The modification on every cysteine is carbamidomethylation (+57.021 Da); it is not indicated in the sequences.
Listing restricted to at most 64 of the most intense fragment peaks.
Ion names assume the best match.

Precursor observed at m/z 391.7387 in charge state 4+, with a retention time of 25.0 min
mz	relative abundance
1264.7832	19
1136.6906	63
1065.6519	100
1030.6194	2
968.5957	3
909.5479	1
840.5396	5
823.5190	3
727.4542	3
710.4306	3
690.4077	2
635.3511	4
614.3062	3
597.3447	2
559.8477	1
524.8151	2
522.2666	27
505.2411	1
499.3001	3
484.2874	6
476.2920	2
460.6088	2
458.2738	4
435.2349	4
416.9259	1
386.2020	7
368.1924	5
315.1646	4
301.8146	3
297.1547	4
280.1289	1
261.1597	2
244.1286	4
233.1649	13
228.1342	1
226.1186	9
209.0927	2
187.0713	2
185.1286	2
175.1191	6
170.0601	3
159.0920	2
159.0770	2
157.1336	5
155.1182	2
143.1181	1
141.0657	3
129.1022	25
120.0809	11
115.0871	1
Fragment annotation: 1065.6519 -> y9 | 1136.6906 -> y10 | 1264.7832 -> y11 | 226.1186 -> int(PQ) | 386.2020 -> int(ADKA) | 484.2874 -> y13 3+ | 175.1191 -> y1 | 157.1336 -> a2 | 840.5396 -> y7 | 297.1547 -> int(APQ) | 315.1646 -> int(ADK) | 458.2738 -> y4 | 244.1286 -> int(DK) | 727.4542 -> y6 | 968.5957 -> y8 | 710.4306 -> y6-NH3 | 823.5190 -> y7-NH3 | 524.8151 -> y9-NH3 2+ | 690.4077 -> y12 2+ | 159.0770 -> int(AD-CO) | 185.1286 -> b2 | 187.0713 -> int(AD) | 460.6088 -> y12 3+ | 476.2920 -> y8-NH3 2+ | 597.3447 -> y5-NH3 | 559.8477 -> y10-H2O 2+
Rank 1: IADKAPQIIRPVSR
Confidence in the match: 0.99
Modifications: none; Elemental formula: C69H122N22O19; Monoisotopic mass: 1562.9257 Da; Explained intensity: 68%; Bond coverage: 10 of 13; From protein: U-box domain-containing protein (SMACR_04077, A0A8S8ZK50); Observed mass: 1562.926 Da; Order not fixed by the main ion series: I9-R10, P11-S13

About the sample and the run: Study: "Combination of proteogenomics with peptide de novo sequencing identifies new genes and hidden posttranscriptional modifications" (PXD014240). The sample was taken from Sordaria macrospora. Sample details: strain: R19027 (wild type); genotype: wild type; genome: PRJNA391581; material: mycelium; time: 7 days; medium: BMM liquid medium; method: trypsin digestion, pH 8. The proteins were cleaved with trypsin.